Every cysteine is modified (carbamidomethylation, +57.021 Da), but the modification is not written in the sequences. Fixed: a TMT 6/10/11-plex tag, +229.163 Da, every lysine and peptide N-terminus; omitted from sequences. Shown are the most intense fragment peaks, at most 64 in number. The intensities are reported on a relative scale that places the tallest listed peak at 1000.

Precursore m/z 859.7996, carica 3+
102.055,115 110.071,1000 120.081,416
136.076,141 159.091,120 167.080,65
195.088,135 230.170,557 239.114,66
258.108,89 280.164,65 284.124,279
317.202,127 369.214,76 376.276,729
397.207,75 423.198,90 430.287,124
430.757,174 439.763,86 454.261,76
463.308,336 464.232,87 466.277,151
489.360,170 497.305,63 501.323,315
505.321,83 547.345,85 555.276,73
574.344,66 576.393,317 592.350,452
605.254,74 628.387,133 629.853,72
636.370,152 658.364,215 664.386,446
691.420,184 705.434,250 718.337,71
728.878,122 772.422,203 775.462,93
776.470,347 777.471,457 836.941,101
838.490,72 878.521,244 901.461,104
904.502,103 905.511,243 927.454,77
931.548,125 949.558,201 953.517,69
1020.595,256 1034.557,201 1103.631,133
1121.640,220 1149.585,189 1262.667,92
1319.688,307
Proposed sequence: SLAYLTAATHGLDEEAESLK 99%
Modifications: only the fixed ones
Formula: C108[13C]8H187N25[15N]2O38
Mass error: +1.2 ppm
Backbone bonds with an ion: 19 of 19
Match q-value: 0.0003
Protein match: Coatomer subunit alpha (COPA, P53621)
Taxon: Homo sapiens
Residues the ladder does not order: none
Annotated peaks:
mz,ion
102.06,imm(E)
110.07,imm(H)
136.08,imm(Y)
195.09,internal HG
230.17,whole tag
239.11,internal TH
317.20,b1
376.28,y1
423.20,internal HGLD
430.29,b2
489.36,y2
501.32,b3
576.39,y3
629.85,b10++
658.36,b11++
664.39,b4
705.43,y4
728.88,y11++
772.42,b13++
776.47,y5
777.47,b5
836.94,b14++
878.52,b6
901.46,b15++
905.51,y6
931.55,b7-H2O
949.56,b7
1020.60,b8
1034.56,y7
1103.63,b9-H2O
1121.64,b9
1149.59,y8
1262.67,y9
1319.69,y10

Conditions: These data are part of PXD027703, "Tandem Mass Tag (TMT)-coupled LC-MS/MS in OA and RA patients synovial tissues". The specimen is from Homo sapiens. Sample details: run type: fraction series; material: synovial tissue; mixed groups: rheumatoid arthritis pools and osteoarthritis pools; extract: high pH reversed-phase peptide fraction. Digestion protease: trypsin. For these measurements the instrument was Q Exactive and fragmentation was done by HCD.